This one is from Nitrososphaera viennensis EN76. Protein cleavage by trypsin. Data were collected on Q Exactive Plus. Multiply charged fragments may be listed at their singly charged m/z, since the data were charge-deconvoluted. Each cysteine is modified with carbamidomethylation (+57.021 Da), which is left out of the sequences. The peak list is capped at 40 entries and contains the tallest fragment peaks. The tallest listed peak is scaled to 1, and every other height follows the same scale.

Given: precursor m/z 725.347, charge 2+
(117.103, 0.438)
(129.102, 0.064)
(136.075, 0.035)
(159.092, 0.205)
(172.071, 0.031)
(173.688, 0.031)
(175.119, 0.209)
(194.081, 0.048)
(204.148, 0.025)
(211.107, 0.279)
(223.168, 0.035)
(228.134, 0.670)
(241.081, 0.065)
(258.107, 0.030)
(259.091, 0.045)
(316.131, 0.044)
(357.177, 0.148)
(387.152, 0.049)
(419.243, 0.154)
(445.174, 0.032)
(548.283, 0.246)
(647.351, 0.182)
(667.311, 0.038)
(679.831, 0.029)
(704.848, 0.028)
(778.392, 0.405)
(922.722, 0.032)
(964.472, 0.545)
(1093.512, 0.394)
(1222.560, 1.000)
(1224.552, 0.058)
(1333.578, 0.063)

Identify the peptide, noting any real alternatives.
VQEEWMVEMLR
Conf.: 0.99
Other candidates: none

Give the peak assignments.
159.09	Imm-W
175.12	y1
211.11	b2-NH3
228.13	b2
241.08	int(EE-H2O)
258.11	int(QE)
259.09	int(EE)
316.13	int(EW)
357.18	b3
387.15	int(QEE)
419.24	y3
445.17	int(EEW)
548.28	y4
647.35	y5
778.39	y6
964.47	y7
1093.51	y8
1222.56	y9
1333.58	y10-NH3

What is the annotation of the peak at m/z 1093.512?
The ion y8 gives the peak at m/z 1093.512; it corresponds to the last 8 residues (EWMVEMLR), charge 1+.

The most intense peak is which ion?
The peak at m/z 1222.560 is y9: the last 9 residues (EEWMVEMLR), charge 1+.

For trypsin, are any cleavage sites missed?
Zero missed sites.

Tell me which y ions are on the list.
y1, y3, y4, y5, y6, y7, y8 and y9.